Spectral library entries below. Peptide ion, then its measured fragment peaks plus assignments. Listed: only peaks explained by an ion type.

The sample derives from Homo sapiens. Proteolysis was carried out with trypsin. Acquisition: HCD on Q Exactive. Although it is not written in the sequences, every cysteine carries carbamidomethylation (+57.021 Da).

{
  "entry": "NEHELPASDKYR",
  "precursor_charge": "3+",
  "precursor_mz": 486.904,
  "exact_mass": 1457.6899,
  "ions": [[102.055,104,"immonium E"],[110.071,403,"immonium H"],[141.102,77,"int. PA-CO"],[169.097,83,"int. PA"],[175.119,191,"y1"],[216.098,181,"a2"],[225.129,79,"y3-NH3^2+"],[226.082,76,"b2-H2O"],[233.642,99,"y3^2+"],[239.113,60,"int. EH-CO"],[244.092,58,"b2"],[249.098,127,"int. EH-H2O"],[267.108,351,"int. EH"],[291.155,85,"y4^2+"],[334.671,215,"y5^2+"],[338.182,322,"y2"],[360.668,105,"b6^2+"],[362.182,195,"int. HEL-H2O"],[363.141,101,"b3-H2O"],[380.192,202,"int. HEL"],[381.151,126,"b3"],[396.151,53,"int. EHE"],[405.875,371,"y10^3+"],[409.711,89,"y7-H2O^2+"],[418.716,629,"y7^2+"],[466.277,547,"y3"],[475.260,68,"y8^2+"],[481.229,105,"prec-NH3^3+"],[493.167,106,"b4-NH3"],[510.194,447,"b4"],[530.774,50,"y9-H2O^2+"],[539.778,59,"y9^2+"],[581.303,399,"y4"],[595.282,91,"a5"],[605.267,54,"b5-H2O"],[606.250,157,"b5-NH3"],[608.308,197,"y10^2+"],[623.277,752,"b5"],[650.325,96,"y5-H2O"],[651.310,61,"y5-NH3"],[668.334,999,"y5"],[721.363,55,"y6-H2O"],[739.371,552,"y6"],[791.365,66,"b7"],[818.413,80,"y7-H2O"],[836.424,653,"y7"],[949.508,200,"y8"],[1078.553,91,"y9"]]
}
Chance of being right: 0.99

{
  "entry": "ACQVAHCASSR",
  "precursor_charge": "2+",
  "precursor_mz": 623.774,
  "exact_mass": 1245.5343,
  "ions": [[101.071,254,"immonium Q"],[110.071,75,"immonium H"],[133.043,25,"immonium C(cam)"],[175.119,81,"y1"],[200.139,62,"int. QV-CO"],[204.080,102,"a2"],[228.134,49,"int. QV"],[232.075,325,"b2"],[289.096,103,"int. CQ"],[349.182,63,"y3"],[359.157,76,"y6^2+"],[360.133,316,"b3"],[388.164,29,"int. CQV"],[394.675,74,"y7^2+"],[420.220,123,"y4"],[431.207,30,"a4"],[444.210,50,"y8^2+"],[459.201,160,"b4"],[499.234,122,"y9-H2O^2+"],[499.728,154,"y9-NH3^2+"],[508.240,76,"y9^2+"],[530.235,54,"b5"],[580.249,369,"y5"],[588.255,192,"y10^2+"],[614.767,47,"prec-H2O^2+"],[615.262,55,"prec-NH3^2+"],[639.300,26,"a6"],[667.296,48,"b6"],[700.281,22,"y6-NH3"],[717.307,632,"y6"],[788.344,999,"y7"],[887.412,449,"y8"],[998.442,75,"y9-NH3"],[1015.471,403,"y9"]]
}
Chance of being right: 0.99

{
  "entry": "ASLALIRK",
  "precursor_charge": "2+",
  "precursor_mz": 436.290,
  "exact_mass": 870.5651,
  "ions": [[112.087,13,"immonium R-NH3"],[129.102,169,"y1-H2O"],[130.086,78,"y1-NH3"],[131.081,150,"a2"],[141.065,29,"b2-H2O"],[147.112,83,"y1"],[157.133,91,"int. LA-CO"],[159.076,138,"b2"],[173.128,205,"int. SL-CO"],[183.112,30,"int. SL-H2O"],[185.128,74,"int. LA"],[201.123,89,"int. SL"],[254.150,227,"b3-H2O"],[265.194,43,"y4^2+"],[272.160,113,"b3"],[286.186,24,"y2-NH3"],[300.713,74,"y5^2+"],[303.214,62,"y2"],[325.186,22,"b4-H2O"],[343.196,54,"b4"],[357.254,159,"y6^2+"],[383.276,13,"int. LIR"],[400.770,128,"y7^2+"],[416.297,186,"y3"],[454.312,39,"int. ALIR"],[529.381,489,"y4"],[583.390,34,"y5-NH3"],[600.417,999,"y5"],[713.501,334,"y6"],[782.522,21,"y7-H2O"],[800.533,101,"y7"]]
}
Chance of being right: 0.99

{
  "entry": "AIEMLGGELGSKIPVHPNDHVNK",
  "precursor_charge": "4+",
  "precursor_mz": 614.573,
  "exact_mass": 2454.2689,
  "ions": [[102.055,54,"immonium E"],[110.071,175,"immonium H"],[129.102,141,"y1-H2O"],[130.086,33,"y1-NH3"],[147.113,55,"y1"],[157.133,999,"a2"],[185.128,416,"b2"],[217.137,124,"int. ML-CO"],[233.095,184,"int. EM-CO"],[243.080,35,"int. EM-H2O"],[243.133,46,"int. IE"],[244.093,100,"int. GGE"],[245.131,41,"int. ML"],[261.090,174,"int. EM"],[261.155,153,"y2"],[273.155,35,"int. GSK"],[314.170,183,"b3"],[356.164,49,"int. IEM-H2O"],[357.177,74,"int. LGGE"],[360.224,43,"y3"],[374.174,34,"int. IEM"],[386.239,88,"int. LGSK"],[412.205,92,"y7^2+"],[445.210,46,"b4"],[464.188,38,"int. HPND"],[480.735,66,"y8^2+"],[497.282,111,"y4"],[552.304,63,"y15^3+"],[563.255,55,"int. PNDHV"],[578.795,110,"y10^2+"],[633.332,261,"y18^3+"],[635.337,49,"y11^2+"],[671.027,164,"y19^3+"],[714.707,50,"y20^3+"],[715.041,72,"y20^3+ isotope"],[742.899,43,"y13^2+"],[757.721,51,"y21^3+"],[771.411,184,"y14^2+"],[805.396,35,"y7-H2O"],[823.403,395,"y7"],[827.953,109,"y15^2+"],[920.985,62,"y17^2+"],[940.489,37,"y18-H2O^2+"],[949.495,255,"y18^2+"],[960.462,74,"y8"],[1006.035,93,"y19^2+"],[1139.561,40,"y10-NH3"],[1156.583,334,"y10"],[1269.665,34,"y11"]]
}
Chance of being right: 0.99

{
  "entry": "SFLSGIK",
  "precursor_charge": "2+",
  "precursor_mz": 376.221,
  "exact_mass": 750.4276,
  "ions": [[120.081,226,"immonium F"],[129.102,68,"y1-H2O"],[130.086,53,"y1-NH3"],[147.113,139,"y1"],[201.123,28,"int. LS"],[207.113,999,"a2"],[235.107,125,"b2"],[240.134,92,"int. LSG-H2O"],[258.144,91,"int. LSG"],[260.196,39,"y2"],[317.218,80,"y3"],[371.228,22,"int. LSGI"],[404.249,257,"y4"],[499.323,50,"y5-H2O"],[517.333,517,"y5"],[664.400,62,"y6"]]
}
Chance of being right: 0.99